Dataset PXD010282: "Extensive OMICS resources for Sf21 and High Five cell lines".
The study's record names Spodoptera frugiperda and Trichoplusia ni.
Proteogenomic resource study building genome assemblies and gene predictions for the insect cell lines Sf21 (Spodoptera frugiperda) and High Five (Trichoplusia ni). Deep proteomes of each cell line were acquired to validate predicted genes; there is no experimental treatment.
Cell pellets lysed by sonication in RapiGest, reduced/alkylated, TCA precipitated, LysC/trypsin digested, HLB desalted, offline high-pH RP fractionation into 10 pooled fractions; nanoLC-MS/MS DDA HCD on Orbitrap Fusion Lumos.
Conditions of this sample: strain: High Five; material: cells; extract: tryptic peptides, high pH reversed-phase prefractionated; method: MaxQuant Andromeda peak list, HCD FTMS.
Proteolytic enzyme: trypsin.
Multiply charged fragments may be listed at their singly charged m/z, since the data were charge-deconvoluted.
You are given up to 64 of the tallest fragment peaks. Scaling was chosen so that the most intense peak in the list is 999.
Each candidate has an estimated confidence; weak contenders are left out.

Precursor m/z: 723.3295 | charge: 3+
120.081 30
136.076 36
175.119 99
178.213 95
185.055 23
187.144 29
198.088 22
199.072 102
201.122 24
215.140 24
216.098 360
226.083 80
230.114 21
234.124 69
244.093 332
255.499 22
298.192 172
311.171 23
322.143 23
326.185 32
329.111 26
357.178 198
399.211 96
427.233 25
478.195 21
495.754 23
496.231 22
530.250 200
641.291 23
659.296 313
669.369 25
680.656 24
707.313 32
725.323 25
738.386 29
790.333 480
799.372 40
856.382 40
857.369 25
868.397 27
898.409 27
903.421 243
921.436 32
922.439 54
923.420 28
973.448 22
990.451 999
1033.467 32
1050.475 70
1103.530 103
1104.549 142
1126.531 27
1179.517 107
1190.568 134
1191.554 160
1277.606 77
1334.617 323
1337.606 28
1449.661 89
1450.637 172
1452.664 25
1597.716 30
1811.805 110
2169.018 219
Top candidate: NELTNFDGSSISLMEMSHR
Estimated confidence: 99%
Mods: none | Calculated mass: 2166.9674 Da | Precursor error: -0.3 ppm | Backbone bonds with an ion: 14 of 18 | Source protein: Phosphoserine aminotransferase (LOC113500574, A0A7E5W997) | Neutral mass: 2166.967 Da | Order not fixed by the main ion series: N1-E2, T4-F6, S17-H18
Assigned peaks: 120.081: immonium F; 175.119: y1; 187.144: internal LT-CO; 201.122: internal SI; 215.140: internal LT; 216.098: a2; 226.083: b2-H2O; 244.093: b2; 357.178: b3; 399.211: y3; 478.195: internal TNFD; 530.250: y4; 641.291: y5-H2O; 659.296: y5; 725.323: y13^2+; 790.333: y6; 903.421: y7; 990.451: y8; 1103.530: y9; 1190.568: y10; 1277.606: y11; 1334.617: y12; 1449.661: y13; 1811.805: y16